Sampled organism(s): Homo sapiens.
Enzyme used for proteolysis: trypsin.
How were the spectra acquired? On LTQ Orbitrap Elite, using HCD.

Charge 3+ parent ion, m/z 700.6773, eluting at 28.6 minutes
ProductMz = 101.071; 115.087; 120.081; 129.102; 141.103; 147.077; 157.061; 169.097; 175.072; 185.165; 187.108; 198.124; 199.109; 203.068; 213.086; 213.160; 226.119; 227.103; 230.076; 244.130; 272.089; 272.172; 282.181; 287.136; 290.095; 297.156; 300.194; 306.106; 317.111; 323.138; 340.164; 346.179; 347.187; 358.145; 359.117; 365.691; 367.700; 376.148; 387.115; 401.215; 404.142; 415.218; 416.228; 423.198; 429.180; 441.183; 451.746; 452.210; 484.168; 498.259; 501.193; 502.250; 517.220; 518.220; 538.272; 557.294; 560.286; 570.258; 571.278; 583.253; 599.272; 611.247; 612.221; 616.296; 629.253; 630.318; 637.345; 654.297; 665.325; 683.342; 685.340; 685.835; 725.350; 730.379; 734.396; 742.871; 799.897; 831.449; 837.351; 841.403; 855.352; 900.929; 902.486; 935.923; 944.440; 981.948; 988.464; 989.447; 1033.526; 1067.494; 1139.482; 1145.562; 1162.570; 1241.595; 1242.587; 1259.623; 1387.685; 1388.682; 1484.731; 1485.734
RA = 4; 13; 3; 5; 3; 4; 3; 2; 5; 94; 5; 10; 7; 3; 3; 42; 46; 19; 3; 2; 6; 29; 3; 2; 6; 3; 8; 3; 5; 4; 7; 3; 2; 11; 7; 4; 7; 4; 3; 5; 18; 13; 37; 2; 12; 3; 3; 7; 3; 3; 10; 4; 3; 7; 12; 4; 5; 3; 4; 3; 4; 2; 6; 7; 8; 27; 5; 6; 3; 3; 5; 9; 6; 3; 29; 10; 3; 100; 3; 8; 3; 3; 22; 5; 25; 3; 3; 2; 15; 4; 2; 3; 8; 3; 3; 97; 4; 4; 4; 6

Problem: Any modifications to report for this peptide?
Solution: No, nothing to report.

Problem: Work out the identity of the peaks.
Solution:
m/z 272.172: y2
m/z 401.215: y3
m/z 538.272: y4
m/z 637.345: y5
m/z 734.396: y6
m/z 367.700: y6++
m/z 831.449: y7
m/z 416.228: y7++
m/z 902.486: y8
m/z 451.746: y8++
m/z 1033.526: y9
m/z 1162.570: y10
m/z 1259.623: y11
m/z 630.318: y11++
m/z 1387.685: y12
m/z 1484.731: y13
m/z 742.871: y13++
m/z 799.897: y14++
m/z 900.929: y16++
m/z 944.440: y17++
m/z 213.160: b2
m/z 300.194: b3
m/z 502.250: b5
m/z 616.296: b6
m/z 841.403: b8
m/z 1067.494: b10
m/z 1242.587: y11-NH3
m/z 685.340: y12-H2O++
m/z 685.835: y12-NH3++
m/z 935.923: y17-NH3++
m/z 282.181: b3-H2O
m/z 599.272: b6-NH3
m/z 185.165: a2
m/z 141.103: internal AP-CO
m/z 147.077: internal SS-CO
m/z 157.061: internal SS-H2O
m/z 169.097: internal AP
m/z 175.072: internal SS
m/z 187.108: internal VS
m/z 198.124: internal PQ-CO
m/z 199.109: internal PE-CO
m/z 203.068: internal SD
m/z 226.119: internal PQ
m/z 227.103: internal PE
m/z 230.076: internal DN
m/z 317.111: internal SDN
m/z 340.164: internal NPQ
m/z 358.145: internal PEM
m/z 404.142: internal SSDN
m/z 429.180: internal PEMA
m/z 560.286: internal PPVHE
m/z 583.253: internal PQPEM
m/z 654.297: internal PQPEMA
m/z 101.071: immonium Q
m/z 1388.682: y12 13C
m/z 1485.734: y13 13C

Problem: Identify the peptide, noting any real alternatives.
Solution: LVSSDNPQPEMAPPVHEPR (confidence 0.99)